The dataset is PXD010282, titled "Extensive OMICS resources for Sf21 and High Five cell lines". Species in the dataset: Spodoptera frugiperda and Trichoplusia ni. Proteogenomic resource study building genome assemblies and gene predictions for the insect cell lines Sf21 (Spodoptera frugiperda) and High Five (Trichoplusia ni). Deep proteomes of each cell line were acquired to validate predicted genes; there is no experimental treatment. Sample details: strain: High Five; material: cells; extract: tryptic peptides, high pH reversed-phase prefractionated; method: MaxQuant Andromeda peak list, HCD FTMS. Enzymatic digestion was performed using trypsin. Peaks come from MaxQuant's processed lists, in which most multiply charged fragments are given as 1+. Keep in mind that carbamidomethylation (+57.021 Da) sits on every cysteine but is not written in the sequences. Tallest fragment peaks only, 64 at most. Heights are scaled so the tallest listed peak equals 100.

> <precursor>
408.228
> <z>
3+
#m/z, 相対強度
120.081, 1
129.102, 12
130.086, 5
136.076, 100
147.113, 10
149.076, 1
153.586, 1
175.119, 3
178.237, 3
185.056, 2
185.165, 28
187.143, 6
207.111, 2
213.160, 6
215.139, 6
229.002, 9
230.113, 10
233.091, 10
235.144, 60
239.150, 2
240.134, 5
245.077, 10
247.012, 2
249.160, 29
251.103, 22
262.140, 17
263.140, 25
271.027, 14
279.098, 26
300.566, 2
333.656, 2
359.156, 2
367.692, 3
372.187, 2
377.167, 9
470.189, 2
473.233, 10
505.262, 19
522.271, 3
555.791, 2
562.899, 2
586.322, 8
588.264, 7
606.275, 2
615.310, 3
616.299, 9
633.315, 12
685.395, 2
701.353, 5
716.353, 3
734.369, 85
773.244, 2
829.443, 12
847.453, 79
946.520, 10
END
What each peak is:
* 147.113 = y1 +K
* 262.140 = y2 +D
* 377.167 = y3 +D
* 505.262 = y4 +K
* 633.315 = y5 +Q
* 734.369 = y6 +T
* 367.692 = y6++
* 847.453 = y7 +I
* 946.520 = y8 +V
* 129.102 = y1-H2O
* 130.086 = y1-NH3
* 359.156 = y3-H2O
* 615.310 = y5-H2O
* 616.299 = y5-NH3
* 716.353 = y6-H2O
* 829.443 = y7-H2O
* 249.160 = a2
* 185.165 = int VI-CO
* 187.143 = int IT-CO
* 213.160 = int VI
* 215.139 = int IT
* 230.113 = int TQ
* 235.144 = int YV-CO
* 263.140 = int YV
* 372.187 = int QKD
* 473.233 = int TQKD
* 136.076 = immonium Y
Ranking: {"IYVITQKDDK": "99%"}
PTMs: none | Chemical formula: C55H91N13O18 | Share of listed intensity explained: 79% | Taxon: Trichoplusia ni | Measured neutral mass: 1221.662 Da | Order not shown by the fragments: I1-Y2